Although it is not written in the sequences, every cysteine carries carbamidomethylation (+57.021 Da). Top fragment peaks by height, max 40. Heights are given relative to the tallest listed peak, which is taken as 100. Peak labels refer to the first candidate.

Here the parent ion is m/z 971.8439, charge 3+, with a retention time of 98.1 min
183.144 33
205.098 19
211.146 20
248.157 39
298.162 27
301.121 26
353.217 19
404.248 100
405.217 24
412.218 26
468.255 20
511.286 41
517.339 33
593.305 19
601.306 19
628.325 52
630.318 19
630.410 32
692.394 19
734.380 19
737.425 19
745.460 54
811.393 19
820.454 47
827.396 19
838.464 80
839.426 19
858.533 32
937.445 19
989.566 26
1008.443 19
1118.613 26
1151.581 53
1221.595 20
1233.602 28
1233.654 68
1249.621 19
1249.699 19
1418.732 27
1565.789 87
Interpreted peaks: 248.157: y2 +TK; 404.248: y4 +GV; 517.339: y5 +I; 630.410: y6 +I; 745.460: y7 +D; 858.533: y8 +I; 989.566: y9 +M; 1118.613: y10 +E; 1233.654: y11 +D; 1418.732: y13 +GQ; 1565.789: y14 +F; 628.325: b5; 838.464: b7 +PI; 468.255: b8++ +P; 1249.699: b11 +ISN; 353.217: b3-H2O; 820.454: b7-H2O; 205.098: internal-FG; 211.146: internal-PI; 412.218: internal-PISN; 511.286: internal-PISNV
Rank 1: EKLEQPIPISNVFGQDEMIDIIGVTK [99%]
PTMs: none | Elemental formula: C130H213N31O42S | Calculated monoisotopic mass: 2912.5205 Da | Precursor mass error: -3.6 ppm | Backbone bonds with an ion: 15 of 25 | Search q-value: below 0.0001 | Stretches of unproven order: E1-Q5, P6-I7, I9-N11, G14-Q15, G23-V24, T25-K26

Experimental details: This sample is of Cyprinus carpio origin. Recorded for this sample: material: skin mucus; treatment: Ichthyophthirius multifiliis exposure by cohabitation; time: 9 days post-exposure; group: exposed 9 days. Digestion was done with trypsin. Note that the instrument was TripleTOF 5600.